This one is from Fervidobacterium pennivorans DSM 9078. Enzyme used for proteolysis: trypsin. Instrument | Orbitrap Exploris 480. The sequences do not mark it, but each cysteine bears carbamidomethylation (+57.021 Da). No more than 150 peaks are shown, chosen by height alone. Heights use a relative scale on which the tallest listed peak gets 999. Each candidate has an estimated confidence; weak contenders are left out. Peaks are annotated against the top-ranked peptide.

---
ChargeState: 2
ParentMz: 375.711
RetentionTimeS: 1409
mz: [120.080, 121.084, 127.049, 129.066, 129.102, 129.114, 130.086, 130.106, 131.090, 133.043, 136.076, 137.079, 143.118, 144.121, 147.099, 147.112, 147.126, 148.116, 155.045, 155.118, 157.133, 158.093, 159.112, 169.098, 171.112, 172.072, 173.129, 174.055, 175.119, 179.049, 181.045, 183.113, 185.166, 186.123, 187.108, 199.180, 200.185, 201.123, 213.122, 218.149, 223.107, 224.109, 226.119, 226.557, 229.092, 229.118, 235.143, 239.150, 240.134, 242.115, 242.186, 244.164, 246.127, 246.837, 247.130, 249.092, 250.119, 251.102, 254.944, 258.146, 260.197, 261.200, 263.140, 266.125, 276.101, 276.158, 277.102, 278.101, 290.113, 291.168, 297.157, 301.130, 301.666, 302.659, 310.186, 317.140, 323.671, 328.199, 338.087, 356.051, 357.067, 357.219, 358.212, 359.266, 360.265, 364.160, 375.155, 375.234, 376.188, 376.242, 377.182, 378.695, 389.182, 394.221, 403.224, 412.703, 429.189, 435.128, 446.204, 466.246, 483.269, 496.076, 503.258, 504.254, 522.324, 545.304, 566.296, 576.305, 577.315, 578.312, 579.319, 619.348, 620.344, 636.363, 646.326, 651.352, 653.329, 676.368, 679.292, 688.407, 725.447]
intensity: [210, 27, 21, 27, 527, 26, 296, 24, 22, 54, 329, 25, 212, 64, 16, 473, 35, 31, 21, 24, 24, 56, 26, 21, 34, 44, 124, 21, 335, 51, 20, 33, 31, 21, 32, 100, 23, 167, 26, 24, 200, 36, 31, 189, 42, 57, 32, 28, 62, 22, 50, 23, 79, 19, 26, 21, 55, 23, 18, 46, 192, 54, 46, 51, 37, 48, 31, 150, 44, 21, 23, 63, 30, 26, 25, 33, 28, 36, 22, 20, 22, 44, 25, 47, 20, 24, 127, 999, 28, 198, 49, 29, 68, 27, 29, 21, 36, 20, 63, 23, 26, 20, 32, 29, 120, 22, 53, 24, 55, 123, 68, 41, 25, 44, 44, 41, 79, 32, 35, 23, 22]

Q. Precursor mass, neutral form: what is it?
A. 749.407 Da, the result of (m/z minus 1.00728) times 2.

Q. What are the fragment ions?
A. 147.112 = y1 +K; 260.197 = y2 +L; 359.266 = y3 +V; 522.324 = y4 +Y; 636.363 = y5 +N; 229.092 = b3 +GGN; 129.102 = y1-18; 130.086 = y1-17; 242.186 = y2-18; 619.348 = y5-17; 676.368 = y6-17; 377.182 = NYV internal; 136.076 = imm(Y); 130.106 = y1-18 iso1; 131.090 = y1-17 iso1; 137.079 = imm(Y) iso1; 148.116 = y1 iso1; 261.200 = y2 iso1

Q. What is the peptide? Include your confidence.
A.
#1 GGNYVLK, probability 95%